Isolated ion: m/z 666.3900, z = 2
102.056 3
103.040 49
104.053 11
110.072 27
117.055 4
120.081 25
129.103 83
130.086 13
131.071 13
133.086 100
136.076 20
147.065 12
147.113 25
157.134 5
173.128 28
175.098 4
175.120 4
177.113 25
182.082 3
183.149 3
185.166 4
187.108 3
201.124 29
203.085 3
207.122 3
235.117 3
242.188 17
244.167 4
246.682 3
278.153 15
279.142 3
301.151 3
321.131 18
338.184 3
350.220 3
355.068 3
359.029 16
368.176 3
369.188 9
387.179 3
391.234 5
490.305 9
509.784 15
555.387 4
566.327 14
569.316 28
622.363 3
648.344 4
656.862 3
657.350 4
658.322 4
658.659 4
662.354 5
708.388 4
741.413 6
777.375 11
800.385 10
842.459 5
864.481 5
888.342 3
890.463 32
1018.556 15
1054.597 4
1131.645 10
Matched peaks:
147.113  y1 +K
278.153  y2 +M
391.234  y3 +L
490.305  y4 +V
662.354  y6 +GD
777.375  y7 +D
890.463  y8 +L
1018.556  y9 +K
509.784  y9^2
1131.645  y10 +L
566.327  y10^2
201.124  b2 +SI
555.387  b5 +LKL
842.459  b8 +DGD
129.103  y1-H2O
130.086  y1-NH3
173.128  a2
104.053  M immonium
Putative peptide: SILKLDGDVLMK (confidence 90%)
Mods: none
Calculated monoisotopic mass: 1330.7530 Da
Cleavages seen: 9 of 11
From protein: Protein LLP homolog (LLPH, Q9BRT6)
Protein positions: 31-42
Observed mass: 1330.765 Da

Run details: Organism: Homo sapiens. Sample conditions: material: glioblastoma cell line cells. The spectra were recorded with HCD fragmentation.